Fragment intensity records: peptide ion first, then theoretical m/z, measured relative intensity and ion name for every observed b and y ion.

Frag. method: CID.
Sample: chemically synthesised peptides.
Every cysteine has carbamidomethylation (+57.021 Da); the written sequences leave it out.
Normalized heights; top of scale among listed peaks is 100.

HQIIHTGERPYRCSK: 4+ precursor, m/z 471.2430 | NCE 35
147.113/1 <y1>
184.097/1 <y4^3>
190.108/1 <b3^2>
210.455/1 <b5^3>
234.145/1 <y2>
238.451/1 <y5^3>
244.138/10 <b6^3>
246.650/1 <b4^2>
263.145/1 <b7^3>
266.125/9 <b2>
275.642/1 <y4^2>
315.180/23 <b5^2>
322.836/1 <y7^3>
357.174/1 <y5^2>
365.703/6 <b6^2>
365.850/6 <y8^3>
379.209/12 <b3>
394.175/3 <y3>
394.214/3 <b7^2>
405.700/3 <y6^2>
418.540/6 <y10^3>
483.751/3 <y7^2>
492.293/23 <b4>
496.932/3 <b12^3>
501.921/5 <y12^3>
539.616/17 <y13^3>
550.276/6 <b13^3>
550.277/6 <y4>
576.783/68 <y9^2>
579.286/59 <b14^3>
585.312/100 <b10^2>
627.306/74 <y10^2>
629.352/4 <b5>
666.844/1 <b11^2>
695.836/16 <y11^2>
713.340/1 <y5>
730.399/1 <b6>
744.895/4 <b12^2>
752.378/1 <y12^2>
787.421/1 <b7>
808.920/3 <y13^2>
810.393/3 <y6>
916.464/1 <b8>
966.494/1 <y7>
1152.558/1 <y9>

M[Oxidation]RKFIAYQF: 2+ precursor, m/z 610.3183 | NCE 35
290.157/1 <b4^2>
294.145/21 <y2>
304.144/6 <b2>
346.699/2 <b5^2>
382.218/3 <b6^2>
432.239/8 <b3>
457.208/12 <y3>
463.749/7 <b7^2>
527.779/100 <b8^2>
528.245/100 <y4>
536.801/46 <y8^2>
641.329/2 <y5>
692.391/34 <b5>
763.428/47 <b6>
788.398/2 <y6>
916.493/5 <y7>
926.492/57 <b7>
1054.550/3 <b8>
1072.594/2 <y8>

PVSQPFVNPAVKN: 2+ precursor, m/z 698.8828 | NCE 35
197.128/1 <b2>
261.156/11 <y2>
284.160/4 <b3>
360.224/3 <y3>
371.216/1 <y7^2>
412.219/22 <b4>
431.261/1 <y4>
444.751/1 <y8^2>
493.277/11 <y9^2>
509.272/2 <b5>
528.314/20 <y5>
557.306/1 <y10^2>
600.822/2 <y11^2>
632.856/1 <b12^2>
642.357/25 <y6>
650.356/1 <y12^2>
656.340/3 <b6>
741.425/5 <y7>
755.409/14 <b7>
869.452/16 <b8>
888.494/5 <y8>
966.504/1 <b9>
985.547/100 <y9>
1037.542/10 <b10>
1113.605/4 <y10>
1136.610/32 <b11>
1200.637/32 <y11>
1264.705/1 <b12>
1299.706/1 <y12>